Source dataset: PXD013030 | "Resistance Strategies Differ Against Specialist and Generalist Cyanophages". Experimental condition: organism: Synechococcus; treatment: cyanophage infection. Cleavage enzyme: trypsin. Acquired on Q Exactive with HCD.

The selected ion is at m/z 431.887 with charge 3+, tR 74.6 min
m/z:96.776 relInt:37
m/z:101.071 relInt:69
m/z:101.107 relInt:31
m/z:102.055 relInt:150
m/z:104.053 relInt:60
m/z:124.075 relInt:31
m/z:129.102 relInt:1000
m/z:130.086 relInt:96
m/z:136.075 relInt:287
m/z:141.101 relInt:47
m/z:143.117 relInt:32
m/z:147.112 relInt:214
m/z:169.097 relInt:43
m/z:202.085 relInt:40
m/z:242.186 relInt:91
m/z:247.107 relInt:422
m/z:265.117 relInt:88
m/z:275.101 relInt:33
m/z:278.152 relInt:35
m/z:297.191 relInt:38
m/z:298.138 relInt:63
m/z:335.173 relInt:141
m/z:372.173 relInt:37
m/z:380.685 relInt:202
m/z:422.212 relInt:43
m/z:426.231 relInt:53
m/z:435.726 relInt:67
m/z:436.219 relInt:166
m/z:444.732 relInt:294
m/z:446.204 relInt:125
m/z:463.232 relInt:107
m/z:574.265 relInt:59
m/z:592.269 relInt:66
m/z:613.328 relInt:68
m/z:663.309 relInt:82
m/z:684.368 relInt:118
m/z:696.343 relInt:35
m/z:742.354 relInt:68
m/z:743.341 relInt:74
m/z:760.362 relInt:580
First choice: EYIKPAEQGMK
Confidence: 99%
Modifications: none
Formula: C57H92N14O18S
Theoretical neutral mass: 1292.6435 Da
Stretches of unproven order: E1-I3
Peak assignments: 129.102 (y1-H2O), 760.362 (y7), 444.732 (y8 2+), 136.075 (imm. Y), 147.112 (y1), 380.685 (y7 2+), 436.219 (y8-NH3 2+), 102.055 (a1), 335.173 (y3), 446.204 (y4-NH3), 684.368 (b6-H2O), 463.232 (y4), 130.086 (y1-NH3), 242.186 (internal-IK), 265.117 (a2), 663.309 (y6), 743.341 (y7-NH3), 101.071 (imm. Q), 613.328 (b5-H2O), 742.354 (y7-H2O), 435.726 (y8-H2O 2+), 592.269 (y5), 298.138 (internal-PAE), 104.053 (imm. M), 426.231 (internal-KPAE), 141.101 (internal-PA-CO), 169.097 (internal-PA), 297.191 (internal-KPA), 372.173 (y7-NH3 2+), 278.152 (y2), 275.101 (b2-H2O), 101.107 (imm. K)